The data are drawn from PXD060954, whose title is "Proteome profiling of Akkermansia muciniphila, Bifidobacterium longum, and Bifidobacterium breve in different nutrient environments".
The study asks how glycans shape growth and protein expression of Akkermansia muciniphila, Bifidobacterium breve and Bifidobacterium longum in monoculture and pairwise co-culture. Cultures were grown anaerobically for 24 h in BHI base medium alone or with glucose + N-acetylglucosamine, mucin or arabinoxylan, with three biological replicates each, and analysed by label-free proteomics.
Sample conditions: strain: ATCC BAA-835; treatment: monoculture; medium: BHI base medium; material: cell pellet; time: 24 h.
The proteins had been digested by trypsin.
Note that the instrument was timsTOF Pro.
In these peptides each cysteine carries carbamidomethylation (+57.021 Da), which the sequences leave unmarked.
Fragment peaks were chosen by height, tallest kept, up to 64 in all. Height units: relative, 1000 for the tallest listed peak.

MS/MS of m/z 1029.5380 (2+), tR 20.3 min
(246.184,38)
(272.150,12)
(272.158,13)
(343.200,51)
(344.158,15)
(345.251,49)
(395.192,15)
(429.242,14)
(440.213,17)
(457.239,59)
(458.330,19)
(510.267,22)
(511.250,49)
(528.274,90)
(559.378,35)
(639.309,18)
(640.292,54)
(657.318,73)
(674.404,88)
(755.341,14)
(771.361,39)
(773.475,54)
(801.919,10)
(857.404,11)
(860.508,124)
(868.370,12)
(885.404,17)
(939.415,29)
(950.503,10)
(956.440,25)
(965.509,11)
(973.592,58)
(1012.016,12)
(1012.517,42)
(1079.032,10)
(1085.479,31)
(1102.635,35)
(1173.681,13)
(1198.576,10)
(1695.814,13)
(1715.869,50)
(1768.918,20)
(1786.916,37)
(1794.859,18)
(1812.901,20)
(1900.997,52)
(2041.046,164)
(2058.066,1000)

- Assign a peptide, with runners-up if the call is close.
  SALANAENNAELSVDTLVVK
Estimated probability: 99%
Not ruled out: none found

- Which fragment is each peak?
  246.184,y2
345.251,y3
458.330,y4
559.378,y5
674.404,y6
773.475,y7
860.508,y8
973.592,y9
1102.635,y10
1173.681,y11
1715.869,y16
1786.916,y17
950.503,y18++
272.158,b3
343.200,b4
457.239,b5
528.274,b6
657.318,b7
771.361,b8
885.404,b9
956.440,b10
1085.479,b11
1198.576,b12
1812.901,b18
1768.918,y17-H2O
440.213,b5-NH3
510.267,b6-H2O
511.250,b6-NH3
639.309,b7-H2O
640.292,b7-NH3
868.370,b9-NH3
939.415,b10-NH3
1695.814,b17-H2O
1794.859,b18-H2O
429.242,a5
857.404,a9
2058.066,parent